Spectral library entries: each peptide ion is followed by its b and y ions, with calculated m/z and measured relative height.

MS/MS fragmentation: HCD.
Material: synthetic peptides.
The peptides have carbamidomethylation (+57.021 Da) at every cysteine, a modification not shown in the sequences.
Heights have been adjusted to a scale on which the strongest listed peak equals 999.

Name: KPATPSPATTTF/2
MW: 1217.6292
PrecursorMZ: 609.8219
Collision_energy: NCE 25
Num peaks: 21
166.086 412 y1
226.155 36 b2
267.134 976 y2
297.192 50 b3
340.192 33 b7^2+
368.182 157 y3
375.711 31 b8^2+
398.240 285 b4
426.235 187 b9^2+
469.229 63 y4
476.759 144 b10^2+
527.282 356 b11^2+
582.325 233 b6
637.319 204 y6
724.351 28 y7
750.414 369 b8
821.404 155 y8
851.462 599 b9
922.452 53 y9
952.510 999 b10
1053.557 362 b11

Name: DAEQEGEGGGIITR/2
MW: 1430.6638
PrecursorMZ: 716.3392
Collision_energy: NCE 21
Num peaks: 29
175.119 124 y1
187.071 205 b2
276.167 439 y2
316.114 322 b3
389.251 442 y3
430.235 5 y9^2+
444.173 347 b4
494.757 13 y10^2+
502.335 65 y4
558.786 496 y11^2+
559.356 106 y5
573.215 625 b5
616.378 232 y6
623.307 359 y12^2+
630.237 110 b6
658.826 32 y13^2+
673.399 939 y7
759.279 310 b7
802.442 176 y8
816.301 80 b8
859.463 999 y9
873.322 52 b9
930.344 52 b10
988.506 500 y10
1043.428 139 b11
1116.564 164 y11
1156.512 113 b12
1245.607 18 y12
1257.559 32 b13

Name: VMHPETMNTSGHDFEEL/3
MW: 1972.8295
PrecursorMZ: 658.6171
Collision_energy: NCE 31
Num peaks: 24
132.102 751 y1
231.116 24 b2
261.145 50 y2
348.163 13 b6^2+
368.175 999 b3
465.228 9 b4
470.704 11 b8^2+
521.228 15 b9^2+
594.270 48 b5
661.784 60 b12^2+
695.318 139 b6
719.298 366 b13^2+
792.832 169 b14^2+
826.359 88 b7
846.363 22 y7
857.353 345 b15^2+
921.875 248 b16^2+
933.395 34 y8
940.402 73 b8
1034.443 21 y9
1041.449 15 b9
1128.481 15 b10
1185.503 50 b11
1322.562 12 b12

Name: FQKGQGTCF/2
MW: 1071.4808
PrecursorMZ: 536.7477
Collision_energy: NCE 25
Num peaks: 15
166.086 431 y1
276.134 479 b2
326.117 747 y2
404.229 88 b3
427.165 90 y3
454.208 243 b8^2+
463.213 115 y8^2+
484.186 93 y4
589.309 261 b5
646.331 83 b6
669.266 155 y6
747.378 391 b7
797.361 999 y7
907.409 260 b8
925.420 148 y8

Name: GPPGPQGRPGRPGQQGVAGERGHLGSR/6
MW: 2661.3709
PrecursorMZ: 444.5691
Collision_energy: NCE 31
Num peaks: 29
155.081 999 b2
175.119 118 y1
216.632 32 y4^2+
252.134 33 b3
262.151 19 y2
285.161 12 y5^2+
319.172 200 y3
347.185 61 y10^3+
391.723 82 y7^2+
406.208 37 b5
432.257 100 y4
441.901 19 y13^3+
447.237 16 b14^3+
484.755 204 y9^2+
489.924 42 b15^3+
520.273 782 y10^2+
529.286 60 b11^2+
535.945 47 y16^3+
569.315 42 y5
569.807 138 y11^2+
577.812 26 b12^2+
598.318 266 y12^2+
606.323 44 b13^2+
626.337 87 y6
639.337 427 y19^3+
662.347 68 y13^2+
747.390 46 b8
753.064 20 y22^3+
803.414 62 y16^2+

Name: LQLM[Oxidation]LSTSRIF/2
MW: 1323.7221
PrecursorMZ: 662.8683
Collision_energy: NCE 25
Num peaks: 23
166.086 39 y1
242.150 999 b2
279.170 76 y2
355.234 255 b3
435.271 64 y3
485.755 30 y8^2+
502.269 226 b4
522.303 115 y4
523.787 407 b9^2+
542.297 410 y9^2+
580.329 336 b10^2+
606.326 124 y10^2+
615.353 114 b5
623.351 198 y5
702.385 35 b6
710.383 527 y6
803.433 11 b7
823.467 387 y7
970.503 357 y8
1046.566 57 b9
1083.587 654 y9
1159.650 14 b10
1211.645 13 y10

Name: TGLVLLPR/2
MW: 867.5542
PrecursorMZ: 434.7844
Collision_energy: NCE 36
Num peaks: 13
159.076 261 b2
175.119 156 y1
272.160 385 b3
299.208 3 y5^2+
371.229 20 b4
384.261 4 y7^2+
385.256 252 y3
484.313 3 b5
498.340 999 y4
597.397 793 b6
597.408 793 y5
710.492 122 y6
767.514 136 y7

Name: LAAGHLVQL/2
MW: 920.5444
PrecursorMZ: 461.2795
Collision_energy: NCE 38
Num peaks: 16
132.102 296 y1
185.128 356 b2
225.627 26 b5^2+
256.166 8 b3
260.160 66 y2
282.169 36 b6^2+
313.187 15 b4
359.229 12 y3
450.246 999 b5
563.330 432 b6
609.372 28 y5
662.398 142 b7
666.393 14 y6
737.430 27 y7
790.457 27 b8
808.468 32 y8

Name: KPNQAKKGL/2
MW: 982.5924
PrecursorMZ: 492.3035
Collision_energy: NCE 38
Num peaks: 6
132.102 54 y1
226.155 83 b2
426.756 65 b8^2+
428.256 205 y8^2+
758.452 505 y7
855.505 999 y8

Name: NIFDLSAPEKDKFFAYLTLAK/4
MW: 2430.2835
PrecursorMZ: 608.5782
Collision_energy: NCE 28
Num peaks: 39
147.113 36 y1
218.150 28 y2
228.134 301 b2
273.186 3 y5^2+
331.234 14 y3
354.718 7 y6^2+
375.203 32 b3
432.282 48 y4
463.771 12 y8^2+
490.230 10 b4
537.305 16 y9^2+
545.366 39 y5
557.643 71 y14^3+
581.322 29 y15^3+
601.353 14 y10^2+
603.314 5 b5
610.333 61 y16^3+
648.028 172 y17^3+
658.866 7 y11^2+
686.370 260 y18^3+
690.346 6 b6
708.429 73 y6
722.914 20 y12^2+
735.393 999 y19^3+
738.721 16 b19^3+
762.400 3 b20^3+
773.087 23 y20^3+
779.466 83 y7
787.435 9 y13^2+
835.961 197 y14^2+
871.480 77 y15^2+
914.996 161 y16^2+
926.535 65 y8
971.538 81 y17^2+
1029.051 37 y18^2+
1073.603 25 y9
1107.578 24 b19^2+
1201.698 3 y10
1316.725 4 y11